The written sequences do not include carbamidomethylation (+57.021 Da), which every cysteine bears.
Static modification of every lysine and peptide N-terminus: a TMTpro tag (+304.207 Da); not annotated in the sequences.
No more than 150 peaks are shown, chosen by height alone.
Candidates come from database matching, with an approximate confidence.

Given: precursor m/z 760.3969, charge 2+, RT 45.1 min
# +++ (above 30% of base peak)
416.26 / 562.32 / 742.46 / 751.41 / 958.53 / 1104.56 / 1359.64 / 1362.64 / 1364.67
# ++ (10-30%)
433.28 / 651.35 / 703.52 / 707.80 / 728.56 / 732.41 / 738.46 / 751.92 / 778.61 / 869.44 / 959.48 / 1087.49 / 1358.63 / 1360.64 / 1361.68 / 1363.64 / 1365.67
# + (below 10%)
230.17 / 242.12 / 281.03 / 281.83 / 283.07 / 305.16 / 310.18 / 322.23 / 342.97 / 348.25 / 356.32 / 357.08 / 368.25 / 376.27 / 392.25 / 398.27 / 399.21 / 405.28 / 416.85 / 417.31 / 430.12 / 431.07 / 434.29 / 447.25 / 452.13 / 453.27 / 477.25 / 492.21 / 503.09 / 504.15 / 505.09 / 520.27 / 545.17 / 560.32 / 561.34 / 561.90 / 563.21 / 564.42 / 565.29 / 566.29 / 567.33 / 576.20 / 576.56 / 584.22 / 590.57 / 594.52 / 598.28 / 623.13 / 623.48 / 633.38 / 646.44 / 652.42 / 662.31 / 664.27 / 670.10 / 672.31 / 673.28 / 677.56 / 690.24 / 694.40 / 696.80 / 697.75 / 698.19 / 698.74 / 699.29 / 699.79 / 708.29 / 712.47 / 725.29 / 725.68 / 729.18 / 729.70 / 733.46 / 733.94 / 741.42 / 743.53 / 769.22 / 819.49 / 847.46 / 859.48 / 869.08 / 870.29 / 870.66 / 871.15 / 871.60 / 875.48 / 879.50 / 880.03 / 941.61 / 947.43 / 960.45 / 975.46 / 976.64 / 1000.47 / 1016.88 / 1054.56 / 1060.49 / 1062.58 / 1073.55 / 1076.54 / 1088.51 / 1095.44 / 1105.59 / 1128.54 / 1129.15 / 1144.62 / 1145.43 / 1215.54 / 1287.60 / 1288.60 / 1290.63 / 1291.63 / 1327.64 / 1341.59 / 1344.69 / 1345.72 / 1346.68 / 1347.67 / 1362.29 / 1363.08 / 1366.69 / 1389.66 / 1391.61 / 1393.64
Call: QSMPVQEPGSR 99%
Modified residues: only the fixed ones; Theoretical neutral mass: 1518.7785 Da; Precursor error: +0.5 ppm; Intensity explained: 33%; Source protein: phospholipase C (KY5_5660, A0A291QGJ5); Neutral mass: 1518.779 Da; Order not shown by the fragments: P4-V5, P8-S10
Peaks accounted for: 416.26 y4 | 545.17 y5 | 673.28 y6 | 869.44 y8 | 1000.47 y9 | 1087.49 y10 | 433.28 b1 | 520.27 b2 | 651.35 b3 | 847.46 b5 | 975.46 b6 | 1104.56 b7 | 1345.72 b10 | 399.21 y4-NH3 | 633.38 b3-H2O | 958.53 b6-NH3 | 405.28 a1 | 751.41 p-H2O(2+) | 434.29 b1 13C | 652.42 b3 13C | 870.29 y8 13C | 959.48 b6-NH3 13C | 976.64 b6 13C | 1088.51 y10 13C | 1105.59 b7 13C | 1346.68 b10 13C

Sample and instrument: This one is from Streptomyces formicae. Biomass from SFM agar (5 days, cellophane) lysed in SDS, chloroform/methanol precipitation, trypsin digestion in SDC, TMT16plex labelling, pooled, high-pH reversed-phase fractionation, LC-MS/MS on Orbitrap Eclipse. Sample details: material: whole-cell biomass; medium: SFM agar; time: 5 days growth. Protease: trypsin. Note that the data were acquired on Orbitrap Eclipse with CID fragmentation. Fragment m/z values are accurate only to about 0.5.